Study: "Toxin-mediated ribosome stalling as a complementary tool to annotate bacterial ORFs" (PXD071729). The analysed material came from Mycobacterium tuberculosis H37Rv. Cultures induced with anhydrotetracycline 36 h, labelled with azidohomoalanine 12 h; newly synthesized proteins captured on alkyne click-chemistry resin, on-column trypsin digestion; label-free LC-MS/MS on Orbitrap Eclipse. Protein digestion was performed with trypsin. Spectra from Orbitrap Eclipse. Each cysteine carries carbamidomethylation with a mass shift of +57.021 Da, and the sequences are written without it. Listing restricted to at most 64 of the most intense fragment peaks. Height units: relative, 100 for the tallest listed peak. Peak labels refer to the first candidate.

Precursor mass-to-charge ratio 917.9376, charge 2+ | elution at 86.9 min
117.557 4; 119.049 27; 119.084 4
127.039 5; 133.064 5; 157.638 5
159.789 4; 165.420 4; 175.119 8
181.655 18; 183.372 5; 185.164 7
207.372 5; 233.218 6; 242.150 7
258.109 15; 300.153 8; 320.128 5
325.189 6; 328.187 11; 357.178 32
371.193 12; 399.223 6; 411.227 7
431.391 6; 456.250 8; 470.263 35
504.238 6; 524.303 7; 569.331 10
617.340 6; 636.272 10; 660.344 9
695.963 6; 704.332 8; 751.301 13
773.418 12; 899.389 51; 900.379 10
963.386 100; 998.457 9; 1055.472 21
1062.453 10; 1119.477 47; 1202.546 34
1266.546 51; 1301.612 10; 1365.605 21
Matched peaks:
ion	m/z
y1 +R	175.12
y5	636.27
y6 +D	751.30
y8 +PD	963.39
y9 +V	1062.45
y10 +G	1119.48
y11 +F	1266.55
y12 +V	1365.61
b3 +VLD	328.19
b4 +A	399.22
b5 +A	470.26
b6 +V	569.33
b8 +FG	773.42
y8-CH4SO	899.39
y9-CH4SO	998.46
y10-CH4SO	1055.47
y11-CH4SO	1202.55
y12-CH4SO	1301.61
a2	185.16
int(AAV)	242.15
int(DAA)	258.11
int(LDA)	300.15
int(DAAV)	357.18
int(LDAA)	371.19
Likeliest peptide: VLDAAVFGVPDDEM[+15.9949]GQR - 99%
Chemical formula: C78H123N21O28S
Calculated mass: 1833.8567 Da
Error: +2.1 ppm
Share of listed intensity explained: 75%
Backbone bonds with an ion: 10 of 16
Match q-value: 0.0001
Source protein: Probable fatty-acid-CoA ligase FadD4 (Fatty-acid-CoA synthetase) (Fatty-acid-CoA synthase) (fadD4, P96396)
Organism: Mycobacterium tuberculosis
Measured neutral mass: 1833.861 Da